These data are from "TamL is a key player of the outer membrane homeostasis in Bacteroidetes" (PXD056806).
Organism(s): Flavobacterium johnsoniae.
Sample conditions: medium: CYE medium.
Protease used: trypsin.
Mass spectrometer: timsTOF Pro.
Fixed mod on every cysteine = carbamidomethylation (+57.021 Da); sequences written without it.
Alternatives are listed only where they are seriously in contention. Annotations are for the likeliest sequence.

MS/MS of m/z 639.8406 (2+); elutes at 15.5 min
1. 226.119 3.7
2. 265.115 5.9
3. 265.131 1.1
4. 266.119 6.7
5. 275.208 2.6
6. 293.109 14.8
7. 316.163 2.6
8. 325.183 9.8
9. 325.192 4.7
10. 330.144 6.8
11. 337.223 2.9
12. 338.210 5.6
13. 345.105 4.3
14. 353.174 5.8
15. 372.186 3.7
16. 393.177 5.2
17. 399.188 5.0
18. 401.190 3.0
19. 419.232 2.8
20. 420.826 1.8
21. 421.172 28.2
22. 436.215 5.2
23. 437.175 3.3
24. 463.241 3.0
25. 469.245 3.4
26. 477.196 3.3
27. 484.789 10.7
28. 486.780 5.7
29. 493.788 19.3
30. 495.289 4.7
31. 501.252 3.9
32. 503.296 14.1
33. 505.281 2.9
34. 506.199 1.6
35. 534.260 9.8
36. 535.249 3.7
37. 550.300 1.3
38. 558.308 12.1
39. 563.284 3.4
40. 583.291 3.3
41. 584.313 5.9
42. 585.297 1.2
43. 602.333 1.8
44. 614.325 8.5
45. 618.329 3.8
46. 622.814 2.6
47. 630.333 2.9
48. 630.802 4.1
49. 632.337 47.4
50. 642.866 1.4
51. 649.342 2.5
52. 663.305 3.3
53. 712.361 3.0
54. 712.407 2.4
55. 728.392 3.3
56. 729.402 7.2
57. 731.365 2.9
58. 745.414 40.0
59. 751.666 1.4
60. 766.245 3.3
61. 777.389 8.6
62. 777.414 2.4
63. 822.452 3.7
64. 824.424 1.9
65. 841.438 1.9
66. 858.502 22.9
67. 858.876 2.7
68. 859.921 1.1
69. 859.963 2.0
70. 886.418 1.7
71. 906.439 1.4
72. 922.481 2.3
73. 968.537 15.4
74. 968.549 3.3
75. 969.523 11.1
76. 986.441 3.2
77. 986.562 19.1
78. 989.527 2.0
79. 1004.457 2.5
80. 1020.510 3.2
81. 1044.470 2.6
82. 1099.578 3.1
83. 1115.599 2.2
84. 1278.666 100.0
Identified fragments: 275.208: y(2) +KK, 503.296: y(4) +NN, 632.337: y(5) +E, 745.414: y(6) +L, 858.502: y(7) +I, 986.562: y(8) +Q, 493.788: y(8)^2, 1115.599: y(9) +E, 558.308: y(9)^2, 293.109: b(2) +YE, 421.172: b(3) +Q, 534.260: b(4) +I, 1004.457: b(8), 614.325: y(5)-18, 728.392: y(6)-17, 968.549: y(8)-18, 969.523: y(8)-17, 484.789: y(8)-18^2, 986.441: b(8)-18, 265.115: a(2), 393.177: a(3), 1278.666: prec
Matches: {"YEQILENNKK": "very strong, 99%"}
Molecular formula: C56H91N15O19
Calculated mass: 1277.6616 Da
Precursor error: +4.0 ppm
Matched intensity: 63%
Bond coverage: 7 of 9
Measured neutral mass: 1277.667 Da
Termini: one end was not made by the enzyme
Order not fixed by the main ion series: none